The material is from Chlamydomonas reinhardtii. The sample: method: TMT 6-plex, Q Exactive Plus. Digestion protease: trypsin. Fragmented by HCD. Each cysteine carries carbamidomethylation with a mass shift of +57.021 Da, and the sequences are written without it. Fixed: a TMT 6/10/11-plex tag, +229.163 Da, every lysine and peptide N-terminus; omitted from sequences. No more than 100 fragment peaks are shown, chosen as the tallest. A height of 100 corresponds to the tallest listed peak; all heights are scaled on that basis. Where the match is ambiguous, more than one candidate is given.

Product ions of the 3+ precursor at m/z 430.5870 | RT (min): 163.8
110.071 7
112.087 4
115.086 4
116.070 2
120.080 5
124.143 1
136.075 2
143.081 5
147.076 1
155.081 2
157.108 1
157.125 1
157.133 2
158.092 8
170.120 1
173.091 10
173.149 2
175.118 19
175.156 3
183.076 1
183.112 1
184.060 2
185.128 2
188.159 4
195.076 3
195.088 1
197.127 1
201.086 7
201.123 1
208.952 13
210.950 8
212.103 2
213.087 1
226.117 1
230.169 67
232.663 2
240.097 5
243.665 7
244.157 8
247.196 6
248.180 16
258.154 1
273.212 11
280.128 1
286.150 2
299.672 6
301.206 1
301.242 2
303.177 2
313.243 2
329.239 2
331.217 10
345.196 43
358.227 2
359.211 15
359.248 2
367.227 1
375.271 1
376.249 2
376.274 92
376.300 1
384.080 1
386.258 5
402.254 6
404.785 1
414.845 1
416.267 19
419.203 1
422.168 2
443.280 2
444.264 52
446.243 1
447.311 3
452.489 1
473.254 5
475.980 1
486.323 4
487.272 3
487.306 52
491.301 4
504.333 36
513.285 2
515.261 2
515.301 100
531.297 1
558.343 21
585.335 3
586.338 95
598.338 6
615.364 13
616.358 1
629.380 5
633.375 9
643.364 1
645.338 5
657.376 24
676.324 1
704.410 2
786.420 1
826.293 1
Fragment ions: 115.086: int(AA-CO); 143.081: int(AA); 173.091: int(AE-CO); 183.076: int(AE-H2O); 201.086: int(AE); 230.169: tag ion; 244.157: y2-NH3++; 345.196: b1; 359.248: y1-NH3; 376.274: y1; 416.267: a2; 444.264: b2; 486.323: y2-H2O; 487.306: a3; 504.333: y2; 515.301: b3; 558.343: a4; 586.338: b4; 615.364: y3-H2O; 629.380: a5; 633.375: y3; 657.376: b5; 704.410: y4; 786.420: b6
Suggested sequence: DVAAAEQK
Confidence in the match: very strong
Could also be: none in contention
PTMs: only the fixed ones
Calculated monoisotopic mass: 1288.7393 Da
Intensity explained: 72%
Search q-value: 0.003
Protein's organism: Chlamydomonas reinhardtii
Residues whose order the peaks leave open: none